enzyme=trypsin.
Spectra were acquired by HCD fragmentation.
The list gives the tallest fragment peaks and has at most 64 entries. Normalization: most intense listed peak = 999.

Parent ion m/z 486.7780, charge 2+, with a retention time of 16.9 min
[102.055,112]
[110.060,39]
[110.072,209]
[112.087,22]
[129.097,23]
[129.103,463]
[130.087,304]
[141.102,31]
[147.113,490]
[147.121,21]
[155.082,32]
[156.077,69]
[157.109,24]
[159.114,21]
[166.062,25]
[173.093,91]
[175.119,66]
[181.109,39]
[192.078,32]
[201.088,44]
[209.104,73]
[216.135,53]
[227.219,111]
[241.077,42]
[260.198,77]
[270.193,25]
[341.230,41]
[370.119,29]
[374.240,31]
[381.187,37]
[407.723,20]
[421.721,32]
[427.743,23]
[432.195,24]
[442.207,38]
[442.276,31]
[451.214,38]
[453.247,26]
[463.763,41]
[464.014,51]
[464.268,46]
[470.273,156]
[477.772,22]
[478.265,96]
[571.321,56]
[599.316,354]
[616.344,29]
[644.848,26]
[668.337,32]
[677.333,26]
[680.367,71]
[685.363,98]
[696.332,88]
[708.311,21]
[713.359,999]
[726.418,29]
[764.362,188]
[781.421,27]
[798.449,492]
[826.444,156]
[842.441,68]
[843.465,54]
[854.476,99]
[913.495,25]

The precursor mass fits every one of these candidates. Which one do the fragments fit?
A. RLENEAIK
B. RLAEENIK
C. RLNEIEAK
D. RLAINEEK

RLAEENIK, labeled B.

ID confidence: 0.99
Fragment matches:
mz,ion
147.113,y1
260.198,y2
374.240,y3
270.193,b2
341.230,b3
470.273,b4
599.316,b5
713.359,b6
826.444,b7
129.103,y1-H2O
130.087,y1-NH3
453.247,b4-NH3
696.332,b6-NH3
442.276,a4
571.321,a5
685.363,a6
798.449,a7
477.772,prec-H2O++
478.265,prec-NH3++
173.093,internal AE-CO
201.088,internal AE
102.055,Imm-E
112.087,Imm-R-NH3